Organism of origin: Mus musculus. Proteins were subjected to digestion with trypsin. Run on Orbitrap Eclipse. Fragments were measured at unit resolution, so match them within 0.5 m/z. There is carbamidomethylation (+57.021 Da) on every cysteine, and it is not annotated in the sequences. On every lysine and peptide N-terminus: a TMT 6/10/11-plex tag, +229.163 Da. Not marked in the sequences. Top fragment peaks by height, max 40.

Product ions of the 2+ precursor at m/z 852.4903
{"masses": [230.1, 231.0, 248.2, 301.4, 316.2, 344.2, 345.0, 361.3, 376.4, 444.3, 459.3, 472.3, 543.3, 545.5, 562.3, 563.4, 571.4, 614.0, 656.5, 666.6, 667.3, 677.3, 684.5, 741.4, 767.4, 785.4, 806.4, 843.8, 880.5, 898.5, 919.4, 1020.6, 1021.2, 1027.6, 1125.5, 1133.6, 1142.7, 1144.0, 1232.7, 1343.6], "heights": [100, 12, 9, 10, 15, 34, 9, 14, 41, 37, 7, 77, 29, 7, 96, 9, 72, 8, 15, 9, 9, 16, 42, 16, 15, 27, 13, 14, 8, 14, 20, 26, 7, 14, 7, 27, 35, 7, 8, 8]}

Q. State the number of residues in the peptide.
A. Residues: 10.

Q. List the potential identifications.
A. NQVLTLEDWK
Confidence: 99%

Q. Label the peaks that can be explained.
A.
y2	562.3
b2	472.3
b3	571.4
b4	684.5
y1	376.4
a2	444.3
b8	1142.7
b1	344.2
a3	543.3
y7	1133.6
b5	785.4
y6	1020.6
y5	919.4
y3	677.3
a4	656.5
b5-H2O	767.4
a1	316.2
b6	898.5
parent-H2O++	843.8
b7	1027.6
y4	806.4
b4-NH3	667.3
y2 isotope	563.4
b6-H2O	880.5
y9-NH3	1343.6
y8	1232.7
y2-NH3	545.5
b8-NH3	1125.5